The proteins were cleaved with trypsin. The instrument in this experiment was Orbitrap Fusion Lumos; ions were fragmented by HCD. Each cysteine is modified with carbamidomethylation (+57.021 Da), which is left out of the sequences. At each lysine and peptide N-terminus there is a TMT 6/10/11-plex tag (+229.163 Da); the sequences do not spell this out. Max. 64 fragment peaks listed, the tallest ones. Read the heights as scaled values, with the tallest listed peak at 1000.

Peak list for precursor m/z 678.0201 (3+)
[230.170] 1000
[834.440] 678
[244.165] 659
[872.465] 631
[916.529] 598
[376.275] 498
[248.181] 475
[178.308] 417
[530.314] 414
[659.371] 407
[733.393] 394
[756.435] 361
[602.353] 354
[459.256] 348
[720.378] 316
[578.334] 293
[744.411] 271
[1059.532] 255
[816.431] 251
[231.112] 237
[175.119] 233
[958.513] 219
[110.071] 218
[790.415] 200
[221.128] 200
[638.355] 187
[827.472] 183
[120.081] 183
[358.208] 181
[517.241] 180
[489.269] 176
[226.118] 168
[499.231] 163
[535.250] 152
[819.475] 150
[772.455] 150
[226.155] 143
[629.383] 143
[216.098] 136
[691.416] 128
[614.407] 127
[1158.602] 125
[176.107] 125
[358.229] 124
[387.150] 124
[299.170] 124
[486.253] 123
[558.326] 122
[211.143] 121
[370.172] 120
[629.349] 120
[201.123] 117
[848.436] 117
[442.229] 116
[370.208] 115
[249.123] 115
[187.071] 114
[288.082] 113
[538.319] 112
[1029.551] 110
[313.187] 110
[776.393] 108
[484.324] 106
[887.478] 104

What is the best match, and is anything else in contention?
{"SAAAVDAGMAMAGQSPVLR": "almost certain"}

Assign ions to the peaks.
[(230.17, "intact tag"), (872.47, "b8"), (530.31, "b4"), (756.44, "y7"), (744.41, "b6"), (175.12, "y1"), (958.51, "y9"), (827.47, "y8"), (629.38, "b5"), (370.21, "y7-NH3^2+"), (1029.55, "y10"), (484.32, "y4")]